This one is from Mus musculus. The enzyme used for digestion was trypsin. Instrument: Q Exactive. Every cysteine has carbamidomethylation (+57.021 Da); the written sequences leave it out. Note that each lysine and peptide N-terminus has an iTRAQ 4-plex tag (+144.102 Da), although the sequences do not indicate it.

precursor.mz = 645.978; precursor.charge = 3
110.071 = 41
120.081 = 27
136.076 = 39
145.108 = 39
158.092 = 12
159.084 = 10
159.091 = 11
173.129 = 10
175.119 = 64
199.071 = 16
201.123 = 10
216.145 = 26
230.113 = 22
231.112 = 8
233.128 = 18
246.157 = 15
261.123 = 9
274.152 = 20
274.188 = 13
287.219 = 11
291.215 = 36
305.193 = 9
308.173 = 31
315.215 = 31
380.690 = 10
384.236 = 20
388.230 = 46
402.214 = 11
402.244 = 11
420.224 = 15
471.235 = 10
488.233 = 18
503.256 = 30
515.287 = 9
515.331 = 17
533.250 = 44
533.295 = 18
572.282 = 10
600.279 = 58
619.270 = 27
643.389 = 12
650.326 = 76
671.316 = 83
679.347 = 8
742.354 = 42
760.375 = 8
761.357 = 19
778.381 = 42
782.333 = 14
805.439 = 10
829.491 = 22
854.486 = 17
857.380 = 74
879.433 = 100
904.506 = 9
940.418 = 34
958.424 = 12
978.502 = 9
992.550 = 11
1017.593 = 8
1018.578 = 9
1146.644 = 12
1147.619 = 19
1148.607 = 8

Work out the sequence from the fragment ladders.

The neutral mass of the precursor (m/z 645.978, 3+) is 1934.912 Da.

The y ions, taken from the C-terminus, build up from water plus a proton (19.018):
y1 175.119: +156.101 = R
y2 274.188: +99.069 = V
y3 388.230: +114.042 = N
y4 503.256: +115.026 = D
y5 650.326: +147.070 = F
y6 778.381: +128.055 = Q
y7 879.433: +101.052 = T
y8 978.502: +99.069 = V
Subtract the last y ion from the whole peptide (MH+): 957.42 = a gap, left open

The b ladder begins at 1.007 (a proton) and is read from the N-terminus:
b1 308.173: +307.166 = Y with the terminal +144.10
b2 471.235: +163.062 = Y
b3 600.279: +129.044 = E
b4 671.316: +71.037 = A
b5 742.354: +71.038 = A
b6 857.380: +115.026 = D
b7 958.424: +101.044 = T

Answer: the peptide is YYEAADTVTQFDNVR, with calculated mass 1934.913 Da.

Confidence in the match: 99%
Assigned peaks:
mz,ion
120.081,F immonium
136.076,Y immonium
145.108,cleaved tag
158.092,y1-NH3
173.129,TV-CO internal
175.119,y1
201.123,TV internal
230.113,TQ internal
274.188,y2
308.173,b1
380.690,y6-H2O²⁺
388.230,y3
471.235,b2
503.256,y4
572.282,a3
600.279,b3
650.326,y5
671.316,b4
742.354,b5
760.375,y6-H2O
761.357,y6-NH3
778.381,y6
857.380,b6
879.433,y7
940.418,b7-H2O
958.424,b7
978.502,y8